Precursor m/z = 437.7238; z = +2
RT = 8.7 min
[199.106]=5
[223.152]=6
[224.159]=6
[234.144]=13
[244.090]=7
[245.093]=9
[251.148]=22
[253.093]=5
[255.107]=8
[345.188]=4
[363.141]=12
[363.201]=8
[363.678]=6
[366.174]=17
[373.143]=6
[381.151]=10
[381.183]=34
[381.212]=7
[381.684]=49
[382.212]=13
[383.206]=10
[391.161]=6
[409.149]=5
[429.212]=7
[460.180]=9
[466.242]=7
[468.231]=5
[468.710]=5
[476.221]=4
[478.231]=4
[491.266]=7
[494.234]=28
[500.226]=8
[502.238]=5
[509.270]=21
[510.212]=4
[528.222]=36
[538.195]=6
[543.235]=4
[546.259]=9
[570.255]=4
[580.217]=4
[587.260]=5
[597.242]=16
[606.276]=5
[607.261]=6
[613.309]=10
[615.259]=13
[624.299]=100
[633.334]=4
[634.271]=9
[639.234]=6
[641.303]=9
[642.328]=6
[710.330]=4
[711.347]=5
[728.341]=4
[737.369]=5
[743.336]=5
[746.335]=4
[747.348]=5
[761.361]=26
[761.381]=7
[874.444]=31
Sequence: LHDQFSK, 99%
Modified residues: none; Calculated mass: 873.4345 Da; Error: -1.6 ppm; Intensity explained: 60%; Bonds covered: 6 of 6; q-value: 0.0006; Protein: Phosphatidylglycerol--prolipoprotein diacylglyceryl transferase (lgt, A0A1M7C0U2); Location: 174-180; Organism: Flavobacterium johnsoniae; Precursor neutral mass: 873.433 Da; Order not shown by the fragments: none
Ions assigned: 223.152: a2; 234.144: y2; 244.090: int. DQ; 251.148: b2; 253.093: int. HD; 363.201: y3-H2O; 366.174: b3; 381.151: int. HDQ; 381.183: y6²⁺; 381.212: y3; 391.161: int. DQF; 429.212: precursor-NH3²⁺; 466.242: a4; 476.221: b4-H2O; 491.266: y4-H2O; 494.234: b4; 509.270: y4; 528.222: int. HDQF; 607.261: y5-NH3; 613.309: a5; 624.299: y5; 641.303: b5; 710.330: b6-H2O; 728.341: b6; 743.336: y6-H2O; 761.361: y6; 874.444: precursor

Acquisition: The sample under study is from Flavobacterium johnsoniae. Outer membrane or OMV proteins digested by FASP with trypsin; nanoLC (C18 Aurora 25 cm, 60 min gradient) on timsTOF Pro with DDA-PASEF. Sample conditions: medium: CYE medium. The proteins underwent trypsin digestion. The peptides were measured on timsTOF Pro.